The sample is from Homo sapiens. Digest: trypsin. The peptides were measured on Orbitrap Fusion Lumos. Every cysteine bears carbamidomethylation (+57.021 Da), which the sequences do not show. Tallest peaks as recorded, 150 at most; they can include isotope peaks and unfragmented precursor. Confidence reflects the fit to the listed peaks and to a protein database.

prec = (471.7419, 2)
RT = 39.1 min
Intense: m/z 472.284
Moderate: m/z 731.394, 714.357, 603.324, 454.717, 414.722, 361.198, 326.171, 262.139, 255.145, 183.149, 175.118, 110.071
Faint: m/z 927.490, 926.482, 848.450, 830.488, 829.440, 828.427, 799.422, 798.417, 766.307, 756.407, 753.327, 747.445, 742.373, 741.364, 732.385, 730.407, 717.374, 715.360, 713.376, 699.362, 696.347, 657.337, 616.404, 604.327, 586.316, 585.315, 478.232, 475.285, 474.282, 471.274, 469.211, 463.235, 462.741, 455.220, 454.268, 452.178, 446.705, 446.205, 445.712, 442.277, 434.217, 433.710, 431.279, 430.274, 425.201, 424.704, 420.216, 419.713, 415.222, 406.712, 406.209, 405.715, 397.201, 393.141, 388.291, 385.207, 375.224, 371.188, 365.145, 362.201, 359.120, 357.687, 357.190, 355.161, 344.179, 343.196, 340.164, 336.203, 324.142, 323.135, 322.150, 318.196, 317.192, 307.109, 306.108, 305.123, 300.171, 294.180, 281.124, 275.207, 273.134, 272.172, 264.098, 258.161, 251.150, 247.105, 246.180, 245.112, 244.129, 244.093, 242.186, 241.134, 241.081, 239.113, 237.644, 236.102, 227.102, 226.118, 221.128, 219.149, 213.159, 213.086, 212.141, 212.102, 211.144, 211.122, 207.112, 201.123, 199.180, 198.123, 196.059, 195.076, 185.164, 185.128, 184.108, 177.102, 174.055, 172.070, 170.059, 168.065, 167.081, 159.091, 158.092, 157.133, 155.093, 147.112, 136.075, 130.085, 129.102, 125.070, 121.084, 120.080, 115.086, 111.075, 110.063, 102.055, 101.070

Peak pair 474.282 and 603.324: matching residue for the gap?
Gap: 129.042 | Match: glutamate (E) | Residue mass: 129.043

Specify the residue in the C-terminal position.
R, arginine.

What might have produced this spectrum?
NPQELWR (prob. 99%)

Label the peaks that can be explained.
101.070  immonium Q
102.055  immonium E
158.092  y1-NH3
159.091  immonium W
175.118  y1
184.108  a2
195.076  b2-NH3
212.102  b2
322.150  b3-H2O
323.135  b3-NH3
324.142  b3-NH3 isotope
340.164  b3
355.161  int PQE
357.190  y5-H2O++
361.198  y2
362.201  y2 isotope
405.715  y6-H2O++
406.209  y6-NH3++
406.712  y6-NH3++ isotope
414.722  y6++
415.222  y6++ isotope
452.178  b4-NH3
462.741  precursor-H2O++
463.235  precursor-NH3++
474.282  y3
475.285  y3 isotope
585.315  y4-H2O
586.316  y4-H2O isotope
603.324  y4
604.327  y4 isotope
713.376  y5-H2O
714.357  y5-NH3
715.360  y5-NH3 isotope
828.427  y6

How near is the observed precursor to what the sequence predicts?
Taking 471.7432 as the calculated m/z, the error equals -2.8 ppm.

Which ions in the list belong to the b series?
b2 and b3.

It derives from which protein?
ATP-binding cassette sub-family A member 2 (ABCA2, Q9BZC7), residues 157 to 163.

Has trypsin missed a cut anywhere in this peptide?
No site was missed.